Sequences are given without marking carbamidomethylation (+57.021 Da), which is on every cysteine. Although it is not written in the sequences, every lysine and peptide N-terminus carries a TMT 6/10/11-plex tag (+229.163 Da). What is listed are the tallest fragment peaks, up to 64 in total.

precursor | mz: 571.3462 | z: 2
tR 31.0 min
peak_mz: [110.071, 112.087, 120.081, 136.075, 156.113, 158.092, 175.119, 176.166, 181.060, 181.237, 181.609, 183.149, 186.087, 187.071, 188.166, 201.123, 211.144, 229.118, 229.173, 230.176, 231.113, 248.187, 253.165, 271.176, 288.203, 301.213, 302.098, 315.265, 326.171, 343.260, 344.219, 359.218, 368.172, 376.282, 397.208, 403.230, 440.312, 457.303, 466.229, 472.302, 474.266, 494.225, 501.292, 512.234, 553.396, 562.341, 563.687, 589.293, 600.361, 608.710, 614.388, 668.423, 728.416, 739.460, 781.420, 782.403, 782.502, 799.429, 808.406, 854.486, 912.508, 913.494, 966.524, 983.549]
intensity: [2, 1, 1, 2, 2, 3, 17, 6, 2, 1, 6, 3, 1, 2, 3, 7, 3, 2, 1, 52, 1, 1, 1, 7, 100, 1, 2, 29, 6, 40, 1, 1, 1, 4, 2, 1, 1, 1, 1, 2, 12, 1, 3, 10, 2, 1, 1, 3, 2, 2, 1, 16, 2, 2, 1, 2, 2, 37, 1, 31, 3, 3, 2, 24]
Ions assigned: [(175.119, "y1 +R"), (288.203, "y2 +L"), (403.230, "y3 +D"), (474.266, "y4 +A"), (589.293, "y5 +D"), (799.429, "y7 +PL"), (343.260, "b1 +I"), (440.312, "b2 +P"), (553.396, "b3 +L"), (668.423, "b4 +D"), (739.460, "b5 +A"), (854.486, "b6 +D"), (158.092, "y1-NH3"), (271.176, "y2-NH3"), (781.420, "y7-H2O"), (782.403, "y7-NH3"), (315.265, "a1"), (562.341, "p-H2O²⁺"), (183.149, "internal PL-CO"), (187.071, "internal DA"), (201.123, "internal LD-CO"), (211.144, "internal PL"), (229.118, "internal LD"), (302.098, "internal DAD"), (326.171, "internal PLD"), (397.208, "internal PLDA"), (512.234, "internal PLDAD"), (112.087, "immonium R-NH3")]
Top candidate: IPLDADLR
How sure: 0.99
Molecular formula: C48[13C]4H89N12[15N]O15
Error: +6.4 ppm
Share of listed intensity explained: 71%
Cleavages seen: 7 of 7
Protein's organism: Escherichia coli
Observed mass: 1140.678 Da
Residues the ladder does not order: none

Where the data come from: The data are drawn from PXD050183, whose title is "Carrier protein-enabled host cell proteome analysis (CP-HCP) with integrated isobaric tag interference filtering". The material is from Escherichia coli. Experimental condition: strain: DH5-alpha; material: cell lysate digest; medium: LB broth. The protease here was trypsin. Acquisition details: instrument Orbitrap Fusion, fragmentation HCD.